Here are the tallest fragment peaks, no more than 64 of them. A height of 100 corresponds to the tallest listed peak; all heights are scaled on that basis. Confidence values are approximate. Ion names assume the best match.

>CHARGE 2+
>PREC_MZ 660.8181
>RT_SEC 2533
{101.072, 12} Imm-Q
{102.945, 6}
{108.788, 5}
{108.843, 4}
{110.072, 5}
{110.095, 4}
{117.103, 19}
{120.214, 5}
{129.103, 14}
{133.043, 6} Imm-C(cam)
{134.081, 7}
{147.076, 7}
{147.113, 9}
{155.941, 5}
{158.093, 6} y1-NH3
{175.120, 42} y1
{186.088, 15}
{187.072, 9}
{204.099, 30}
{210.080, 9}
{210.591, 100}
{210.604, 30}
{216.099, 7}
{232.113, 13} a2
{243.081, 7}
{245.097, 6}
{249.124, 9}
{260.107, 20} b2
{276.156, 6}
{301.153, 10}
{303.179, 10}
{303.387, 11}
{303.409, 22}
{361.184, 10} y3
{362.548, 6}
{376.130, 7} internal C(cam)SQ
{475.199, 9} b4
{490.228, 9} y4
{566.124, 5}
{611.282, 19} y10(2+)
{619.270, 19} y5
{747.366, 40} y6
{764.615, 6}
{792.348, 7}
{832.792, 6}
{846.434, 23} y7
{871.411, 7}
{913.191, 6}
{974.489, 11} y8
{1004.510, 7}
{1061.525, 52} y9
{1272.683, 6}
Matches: {"VC(cam)SQVKEEADR": 0.99}
Mods: carbamidomethylation on C2
Elemental formula: C52H89N17O21S
Monoisotopic mass: 1319.6140 Da
Error: +5.8 ppm
Backbone bonds with an ion: 9 of 10
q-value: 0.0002
Neutral mass: 1319.622 Da

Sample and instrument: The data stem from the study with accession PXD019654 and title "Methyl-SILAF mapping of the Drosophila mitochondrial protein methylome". Sample: Drosophila melanogaster. The peptides come from proteins digested with trypsin. Precursor fragmentation: HCD.